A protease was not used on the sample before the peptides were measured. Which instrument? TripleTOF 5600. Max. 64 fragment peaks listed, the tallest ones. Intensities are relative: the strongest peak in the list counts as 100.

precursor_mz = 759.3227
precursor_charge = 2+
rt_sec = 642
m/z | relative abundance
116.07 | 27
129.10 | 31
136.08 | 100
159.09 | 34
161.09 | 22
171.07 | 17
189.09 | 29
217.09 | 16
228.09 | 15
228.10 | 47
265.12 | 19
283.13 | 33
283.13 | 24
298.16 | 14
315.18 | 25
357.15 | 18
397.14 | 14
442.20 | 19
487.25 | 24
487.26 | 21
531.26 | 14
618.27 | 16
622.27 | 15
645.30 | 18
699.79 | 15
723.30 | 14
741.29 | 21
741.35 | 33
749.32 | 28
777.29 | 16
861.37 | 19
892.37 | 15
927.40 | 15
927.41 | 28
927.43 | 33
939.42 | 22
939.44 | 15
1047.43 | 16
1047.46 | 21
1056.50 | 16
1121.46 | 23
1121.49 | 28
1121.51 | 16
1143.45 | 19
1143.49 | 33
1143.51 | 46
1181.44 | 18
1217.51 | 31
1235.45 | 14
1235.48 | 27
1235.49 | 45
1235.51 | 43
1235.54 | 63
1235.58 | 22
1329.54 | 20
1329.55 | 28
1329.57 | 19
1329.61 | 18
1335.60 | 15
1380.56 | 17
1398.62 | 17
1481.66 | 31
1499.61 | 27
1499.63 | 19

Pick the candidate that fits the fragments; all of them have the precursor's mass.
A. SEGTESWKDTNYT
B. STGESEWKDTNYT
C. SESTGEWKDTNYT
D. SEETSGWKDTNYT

Final answer: B, STGESEWKDTNYT.

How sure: 0.99
Annotated peaks: Y immonium 136.08 | W immonium 159.09 | a2 161.09 | b2-H2O 171.07 | b2 189.09 | int ES 217.09 | b3-H2O 228.10 | y2-H2O 265.12 | y2 283.13 | int WK 315.18 | b4-H2O 357.15 | int SEWK 531.26 | b11(2+) 618.27 | b12(2+) 699.79 | y6 741.35 | a7 749.32 | b7 777.29 | y7 927.41 | y8 1056.50 | b10 1121.49 | y9 1143.49 | b11-H2O 1217.51 | b11 1235.51 | y11 1329.55 | b12-H2O 1380.56 | b12 1398.62